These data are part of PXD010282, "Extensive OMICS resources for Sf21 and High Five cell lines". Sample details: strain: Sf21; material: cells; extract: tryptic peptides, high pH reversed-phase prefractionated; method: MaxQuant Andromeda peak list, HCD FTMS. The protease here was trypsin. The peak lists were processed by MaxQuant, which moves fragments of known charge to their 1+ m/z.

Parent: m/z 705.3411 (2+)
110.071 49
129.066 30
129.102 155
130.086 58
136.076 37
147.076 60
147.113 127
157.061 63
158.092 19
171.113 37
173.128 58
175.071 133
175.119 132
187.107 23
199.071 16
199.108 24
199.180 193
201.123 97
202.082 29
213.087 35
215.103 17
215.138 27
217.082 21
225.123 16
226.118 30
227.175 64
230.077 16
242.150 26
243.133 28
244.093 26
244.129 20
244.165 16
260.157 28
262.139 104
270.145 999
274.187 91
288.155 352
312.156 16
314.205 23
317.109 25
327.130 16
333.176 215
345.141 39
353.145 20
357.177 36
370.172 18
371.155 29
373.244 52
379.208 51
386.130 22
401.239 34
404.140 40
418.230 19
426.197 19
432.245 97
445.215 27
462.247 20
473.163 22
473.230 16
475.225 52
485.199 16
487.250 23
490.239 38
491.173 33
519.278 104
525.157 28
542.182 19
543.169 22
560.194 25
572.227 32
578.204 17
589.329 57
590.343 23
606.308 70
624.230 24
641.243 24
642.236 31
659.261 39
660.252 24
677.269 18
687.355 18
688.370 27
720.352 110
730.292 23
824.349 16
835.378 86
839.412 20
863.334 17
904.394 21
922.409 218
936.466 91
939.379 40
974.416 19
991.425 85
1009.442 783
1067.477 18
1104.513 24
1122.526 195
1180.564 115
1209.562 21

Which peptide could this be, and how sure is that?
SSLISSDNSSVADK
Reliability: 0.99

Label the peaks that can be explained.
129.102  y1-18
130.086  y1-17
147.076  a2
147.113  y1
157.061  b2-18
171.113  internal-VA
173.128  internal-SL-28
175.071  b2
187.107  internal-SV
199.180  internal-LI-28
201.123  internal-SL
202.082  internal-NS
227.175  internal-LI
230.077  internal-DN
244.129  y2-18
260.157  a3
262.139  y2
270.145  b3-18
288.155  b3
314.205  internal-SLI
317.109  internal-SDN
333.176  y3
373.244  a4
401.239  b4
404.140  internal-SSDN
432.245  y4
519.278  y5
606.308  y6
720.352  y7
835.378  y8
904.394  y9-18
922.409  y9
991.425  y10-18
1009.442  y10
1104.513  y11-18
1122.526  y11

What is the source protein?
Muscle M-line assembly protein unc-89 (LOC118275371, A0A9R0EP48, Spodoptera frugiperda), residues 675 to 688 (other genes whose proteins hold it: 1).

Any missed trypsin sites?
Zero missed sites.

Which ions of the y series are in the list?
y1, y2, y3, y4, y5, y6, y7, y8, y9, y10 and y11.

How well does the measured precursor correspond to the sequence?
Error -0.4 ppm vs. calculated m/z 705.3414.